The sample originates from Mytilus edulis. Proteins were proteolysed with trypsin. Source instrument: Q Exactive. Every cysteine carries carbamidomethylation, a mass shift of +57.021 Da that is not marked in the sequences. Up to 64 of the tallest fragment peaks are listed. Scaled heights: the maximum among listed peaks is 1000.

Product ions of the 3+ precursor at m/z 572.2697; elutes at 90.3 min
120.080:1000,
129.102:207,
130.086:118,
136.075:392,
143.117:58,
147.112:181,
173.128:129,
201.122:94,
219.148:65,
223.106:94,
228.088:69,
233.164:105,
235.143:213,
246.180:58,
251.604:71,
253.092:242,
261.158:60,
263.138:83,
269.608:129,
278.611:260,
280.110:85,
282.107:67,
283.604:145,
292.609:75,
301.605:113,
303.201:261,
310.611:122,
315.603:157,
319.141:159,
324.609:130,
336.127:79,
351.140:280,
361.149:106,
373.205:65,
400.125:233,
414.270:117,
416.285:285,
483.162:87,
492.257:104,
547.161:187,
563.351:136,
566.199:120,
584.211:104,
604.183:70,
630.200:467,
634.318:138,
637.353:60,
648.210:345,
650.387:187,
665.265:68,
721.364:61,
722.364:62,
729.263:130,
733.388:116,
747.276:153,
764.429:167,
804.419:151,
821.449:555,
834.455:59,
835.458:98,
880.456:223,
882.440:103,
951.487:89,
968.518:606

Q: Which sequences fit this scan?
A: DHM[+15.9949]M[+15.9949]TVFGNSFLGVK, probability 0.99

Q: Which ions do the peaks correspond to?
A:
m/z 120.080: Imm-F
m/z 968.518: y9
m/z 821.449: y8
m/z 630.200: b5-H2O
m/z 648.210: b5
m/z 416.285: y4
m/z 303.201: y3
m/z 253.092: b2
m/z 400.125: b3
m/z 129.102: y1-H2O
m/z 547.161: b4
m/z 650.387: y6
m/z 147.112: y1
m/z 764.429: y7
m/z 319.141: internal-FGN
m/z 315.603: b5-H2O++
m/z 747.276: b6
m/z 804.419: y8-NH3
m/z 563.351: y5
m/z 324.609: b5++
m/z 729.263: b6-H2O
m/z 173.128: internal-TV-CO
m/z 130.086: y1-NH3
m/z 233.164: internal-FL-CO
m/z 584.211: b5-CH4SO
m/z 201.122: internal-TV
m/z 951.487: y9-NH3
m/z 483.162: b4-CH4SO
m/z 336.127: b3-CH4SO
m/z 261.158: internal-FL
m/z 246.180: y2

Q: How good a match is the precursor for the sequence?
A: Against the calculated m/z of 572.2691, the error is +1.1 ppm.